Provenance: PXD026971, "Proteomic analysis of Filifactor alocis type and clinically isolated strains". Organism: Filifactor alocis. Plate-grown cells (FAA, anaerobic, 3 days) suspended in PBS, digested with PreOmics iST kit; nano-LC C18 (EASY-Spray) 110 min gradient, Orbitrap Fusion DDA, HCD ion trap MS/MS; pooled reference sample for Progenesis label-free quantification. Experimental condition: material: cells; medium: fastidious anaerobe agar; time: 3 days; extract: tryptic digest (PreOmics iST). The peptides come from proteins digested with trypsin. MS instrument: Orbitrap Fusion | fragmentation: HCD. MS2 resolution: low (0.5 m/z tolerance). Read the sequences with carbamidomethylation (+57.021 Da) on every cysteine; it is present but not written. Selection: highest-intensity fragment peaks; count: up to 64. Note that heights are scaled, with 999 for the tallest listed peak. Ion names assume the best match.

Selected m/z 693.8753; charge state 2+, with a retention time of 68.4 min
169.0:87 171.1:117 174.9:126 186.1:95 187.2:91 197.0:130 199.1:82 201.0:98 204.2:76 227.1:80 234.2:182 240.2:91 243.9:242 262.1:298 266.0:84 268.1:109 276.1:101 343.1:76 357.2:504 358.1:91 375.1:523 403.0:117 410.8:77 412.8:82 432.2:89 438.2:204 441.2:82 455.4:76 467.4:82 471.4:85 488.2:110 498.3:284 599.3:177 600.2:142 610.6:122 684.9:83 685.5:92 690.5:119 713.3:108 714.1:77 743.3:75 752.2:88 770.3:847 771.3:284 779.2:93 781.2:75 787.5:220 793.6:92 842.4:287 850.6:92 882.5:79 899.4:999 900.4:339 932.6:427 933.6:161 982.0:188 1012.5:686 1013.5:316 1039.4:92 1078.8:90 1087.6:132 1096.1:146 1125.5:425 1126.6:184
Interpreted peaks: y1+ = 174.9, y4+ = 498.3, y5+ = 599.3, y6+ = 713.3, y7+ = 770.3, y8+ = 899.4, y9+ = 1012.5, y10+ = 1125.5, b2+ = 262.1, b3+ = 375.1, b4+ = 488.2, y8-NH3+ = 882.5, b2-H2O+ = 243.9, y6++ or b3-H2O+ = 357.2, precursor-H2O++ = 684.9, y7+ 13C = 771.3, y8+ 13C = 900.4, y9+ 13C = 1013.5, y10+ 13C = 1126.6
Rank 1: CTLLEGNTPLIR, very high
Modified residues: only the fixed ones
Elemental formula: C59H103N17O19S
Monoisotopic mass: 1385.7337 Da
Explained intensity: 56%
Bond coverage: 8 of 11
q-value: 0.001
Source protein: Threonine synthase (thrC, D6GPY9)
Protein's organism: Filifactor alocis
Neutral mass: 1385.736 Da